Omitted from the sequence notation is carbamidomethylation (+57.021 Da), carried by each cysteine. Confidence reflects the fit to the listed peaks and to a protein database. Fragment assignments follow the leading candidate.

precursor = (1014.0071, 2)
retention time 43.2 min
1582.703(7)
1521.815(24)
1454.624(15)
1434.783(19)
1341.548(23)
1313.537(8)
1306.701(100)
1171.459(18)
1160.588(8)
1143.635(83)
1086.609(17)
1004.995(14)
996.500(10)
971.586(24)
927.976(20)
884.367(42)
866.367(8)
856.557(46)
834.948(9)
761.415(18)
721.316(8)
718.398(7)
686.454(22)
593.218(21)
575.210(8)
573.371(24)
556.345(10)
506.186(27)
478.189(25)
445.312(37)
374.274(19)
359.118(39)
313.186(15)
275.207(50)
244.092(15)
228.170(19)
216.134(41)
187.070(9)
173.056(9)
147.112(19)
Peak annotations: y1 +K 147.11 | y2 +K 275.21 | y3 +V 374.27 | y4 +A 445.31 | y5 +Q 573.37 | y6 +L 686.45 | y8 +GI 856.56 | y9 +D 971.59 | y10 +D 1086.61 | y11 +G 1143.64 | y12 +Y 1306.70 | y13 +K 1434.78 | y14 +S 1521.82 | y14++ 761.42 | y15++ +F 834.95 | y17++ +AD 927.98 | b2 +GD 173.06 | b3 +A 244.09 | b4 +D 359.12 | b5 +F 506.19 | b6 +S 593.22 | b7 +K 721.32 | b8 +Y 884.37 | b11 +GDD 1171.46 | b13 +GI 1341.55 | b14 +L 1454.62 | b15 +Q 1582.70 | y5-NH3 556.35 | b6-H2O 575.21 | b8-H2O 866.37 | a5 478.19 | p-H2O++ 1005.00 | internal-DA 187.07 | internal-SK 216.13 | internal-VK 228.17 | internal-LQA 313.19
Interpretation: GDADFSKYGDDGILQAVKK [0.99]
Modified residues: none
Chemical formula: C89H139N23O31
Precursor mass error: -0.5 ppm
Share of listed intensity explained: 97%
Bond coverage: 16 of 18
Taxon: Phaeodactylum tricornutum
Precursor neutral mass: 2026.000 Da
Order not shown by the fragments: G1-D2, G12-I13

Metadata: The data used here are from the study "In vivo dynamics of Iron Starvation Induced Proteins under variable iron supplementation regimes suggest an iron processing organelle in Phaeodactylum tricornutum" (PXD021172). In terms of species, the sample is from Phaeodactylum tricornutum. Sample conditions: material: cells. Protease used: trypsin. Instrument used: Q Exactive Plus.